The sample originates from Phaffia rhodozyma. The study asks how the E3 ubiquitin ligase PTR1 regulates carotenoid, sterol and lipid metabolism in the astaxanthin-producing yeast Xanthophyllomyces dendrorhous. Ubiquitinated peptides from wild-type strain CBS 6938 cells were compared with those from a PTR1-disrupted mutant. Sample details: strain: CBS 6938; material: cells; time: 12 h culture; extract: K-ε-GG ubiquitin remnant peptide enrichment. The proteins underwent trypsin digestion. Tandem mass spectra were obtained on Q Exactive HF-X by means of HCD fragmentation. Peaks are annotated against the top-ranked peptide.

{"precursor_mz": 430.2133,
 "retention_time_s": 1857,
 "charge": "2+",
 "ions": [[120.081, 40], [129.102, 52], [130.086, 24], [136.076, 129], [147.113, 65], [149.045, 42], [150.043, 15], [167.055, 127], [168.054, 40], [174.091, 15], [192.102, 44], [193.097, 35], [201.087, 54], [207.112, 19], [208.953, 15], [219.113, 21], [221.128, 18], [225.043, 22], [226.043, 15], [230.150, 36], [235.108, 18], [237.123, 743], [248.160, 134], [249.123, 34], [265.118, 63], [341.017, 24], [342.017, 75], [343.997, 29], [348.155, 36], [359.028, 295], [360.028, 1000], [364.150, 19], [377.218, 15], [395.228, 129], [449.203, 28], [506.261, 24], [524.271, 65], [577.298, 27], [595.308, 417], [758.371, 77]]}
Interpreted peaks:
y1 +K: 147.113
y2 +T: 248.160
y3 +F: 395.228
y4 +E: 524.271
y5 +A: 595.308
y6 +Y: 758.371
b2 +TY: 265.118
y1-H2O: 129.102
y1-NH3: 130.086
y2-H2O: 230.150
y3-H2O: 377.218
y4-H2O: 506.261
y5-H2O: 577.298
a2: 237.123
internal-AE: 201.087
internal-YA-CO: 207.112
internal-FT-CO: 221.128
internal-YA: 235.108
internal-FT: 249.123
internal-AEF: 348.155
internal-YAE: 364.150
internal-AEFT: 449.203
Imm-F: 120.081
Imm-Y: 136.076
Candidates, best first:
  TYAEFTK	99%
Elemental formula: C40H58N8O13
Matched intensity: 56%
Bonds covered: 6 of 6
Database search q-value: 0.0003
Protein match: Methylenetetrahydrofolate dehydrogenase (Nad ) (A0A0F7SYS6)
Position in protein: 50-56
Taxon: Phaffia rhodozyma